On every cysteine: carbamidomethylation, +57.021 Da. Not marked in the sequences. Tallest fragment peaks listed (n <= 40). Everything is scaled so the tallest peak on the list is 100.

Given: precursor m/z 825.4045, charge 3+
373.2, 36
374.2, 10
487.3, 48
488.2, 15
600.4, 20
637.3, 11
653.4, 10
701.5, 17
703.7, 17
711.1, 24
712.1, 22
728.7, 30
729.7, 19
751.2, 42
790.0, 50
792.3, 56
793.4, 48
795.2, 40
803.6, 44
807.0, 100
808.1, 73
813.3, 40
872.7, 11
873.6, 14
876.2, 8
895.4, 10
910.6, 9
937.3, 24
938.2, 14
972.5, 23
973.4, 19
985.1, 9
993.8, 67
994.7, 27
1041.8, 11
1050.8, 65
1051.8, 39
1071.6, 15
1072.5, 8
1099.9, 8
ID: KICNHPFVFEEVEDQINPTR isolated at M+2
Confidence: moderate, 80%
Other possibilities: KICN[+0.9840]HPFVFEEVEDQINPTR isolated at M+1 - very low, 10%
Either deamidation, or the instrument picked a heavier isotope.
From protein: Transcription regulatory protein SNF2 (SNF2, P22082) | Neutral mass: 2473.192 Da (M+2 peak)
Interpreted peaks, assuming the first: 993.8 = b16++ | 1050.8 = b17++ | 487.3 = y4+ | 751.2 = b12++ | 373.2 = y3+ | 937.3 = b15++ | 972.5 = y8+ | 600.4 = y5+ | 973.4 = y8+ isotope | 701.5 = b11++ | 488.2 = y4+ isotope | 1071.6 = y9+ | 653.4 = b5+ | 910.6 = y15++ | 1072.5 = y9+ isotope

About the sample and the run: Sample: Saccharomyces cerevisiae. Experimental condition: material: Snf2-GFP affinity purification; extract: GFP nanobody pull-down, in-gel trypsin digest. Protease used: trypsin. Instrument: Orbitrap Fusion. Low-resolution MS/MS; allow 0.5 m/z on fragment masses.